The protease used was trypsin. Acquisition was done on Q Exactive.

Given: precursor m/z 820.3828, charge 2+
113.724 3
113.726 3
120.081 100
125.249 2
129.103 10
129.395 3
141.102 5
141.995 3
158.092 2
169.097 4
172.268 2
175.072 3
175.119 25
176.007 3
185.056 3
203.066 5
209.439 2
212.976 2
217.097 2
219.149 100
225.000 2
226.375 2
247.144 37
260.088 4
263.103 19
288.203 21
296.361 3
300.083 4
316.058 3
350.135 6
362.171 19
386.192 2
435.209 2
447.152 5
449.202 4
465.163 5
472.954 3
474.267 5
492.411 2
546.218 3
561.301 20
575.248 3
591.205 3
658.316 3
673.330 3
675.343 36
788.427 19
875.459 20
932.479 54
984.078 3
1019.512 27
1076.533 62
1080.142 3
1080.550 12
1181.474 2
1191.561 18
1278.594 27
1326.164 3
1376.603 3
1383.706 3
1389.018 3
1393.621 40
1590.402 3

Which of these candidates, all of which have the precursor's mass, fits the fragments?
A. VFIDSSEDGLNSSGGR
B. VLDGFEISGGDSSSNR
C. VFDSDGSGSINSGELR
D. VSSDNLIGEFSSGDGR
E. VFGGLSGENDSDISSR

VFDSDGSGSINSGELR, choice C. Number of matched b and y ions: 3 for A, 1 for B, 16 for C, 1 for D and 5 for E.

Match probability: 99%
Fragment matches:
y1	175.119
y2	288.203
y4	474.267
y5	561.301
y6	675.343
y7	788.427
y8	875.459
y9	932.479
y10	1019.512
y11	1076.533
y12	1191.561
y13	1278.594
y14	1393.621
b2	247.144
b3	362.171
b4	449.202
y1-NH3	158.092
y6-NH3	658.316
y14-NH3	1376.603
b5-H2O	546.218
a2	219.149
internal-DS-CO	175.072
internal-DS-H2O	185.056
internal-DS	203.066
internal-SDG	260.088
internal-FD	263.103
internal-FDS	350.135
internal-FDSD	465.163
imm F	120.081